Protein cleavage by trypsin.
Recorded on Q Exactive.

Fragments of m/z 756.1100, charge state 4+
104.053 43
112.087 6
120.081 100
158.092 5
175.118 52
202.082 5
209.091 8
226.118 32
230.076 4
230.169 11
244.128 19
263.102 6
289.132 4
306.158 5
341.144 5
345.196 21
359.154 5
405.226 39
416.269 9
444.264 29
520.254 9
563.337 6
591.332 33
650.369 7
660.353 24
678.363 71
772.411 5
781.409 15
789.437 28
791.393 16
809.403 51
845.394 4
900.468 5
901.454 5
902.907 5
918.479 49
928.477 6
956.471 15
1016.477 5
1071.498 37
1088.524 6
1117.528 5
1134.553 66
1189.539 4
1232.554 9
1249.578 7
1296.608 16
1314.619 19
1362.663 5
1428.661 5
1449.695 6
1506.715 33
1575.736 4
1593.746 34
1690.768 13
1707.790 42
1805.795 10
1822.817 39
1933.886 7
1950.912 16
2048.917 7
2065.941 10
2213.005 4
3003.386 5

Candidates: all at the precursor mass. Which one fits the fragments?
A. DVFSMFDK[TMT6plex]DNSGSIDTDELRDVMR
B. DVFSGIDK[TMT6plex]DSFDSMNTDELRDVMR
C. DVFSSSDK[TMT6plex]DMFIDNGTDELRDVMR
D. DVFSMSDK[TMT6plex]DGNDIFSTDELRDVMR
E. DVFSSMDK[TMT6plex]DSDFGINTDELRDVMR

A fits best.

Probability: 98%
Assigned peaks: 104.053 -> imm(M), 112.087 -> imm(R-NH3), 120.081 -> imm(F), 158.092 -> y(1)-NH3, 175.118 -> y(1), 202.082 -> internal-NS, 230.076 -> internal-DN, 230.169 -> tag ion, 263.102 -> internal-FD, 289.132 -> y(2)-NH3, 306.158 -> y(2), 405.226 -> y(3), 520.254 -> y(4), 772.411 -> y(6)-NH3, 789.437 -> y(6), 845.394 -> y(15)-H2O(2+), 900.468 -> y(7)-H2O, 901.454 -> y(7)-NH3, 902.907 -> y(16)-H2O(2+), 918.479 -> y(7), 1016.477 -> y(8)-NH3, 1117.528 -> y(9)-NH3, 1134.553 -> y(9), 1232.554 -> y(10)-NH3, 1249.578 -> y(10), 1296.608 -> b(9)-H2O, 1314.619 -> b(9), 1362.663 -> y(11), 1428.661 -> b(10), 1449.695 -> y(12), 1506.715 -> y(13), 1575.736 -> y(14)-H2O, 1593.746 -> y(14), 1690.768 -> y(15)-NH3, 1707.790 -> y(15), 1805.795 -> y(16)-NH3, 1822.817 -> y(16)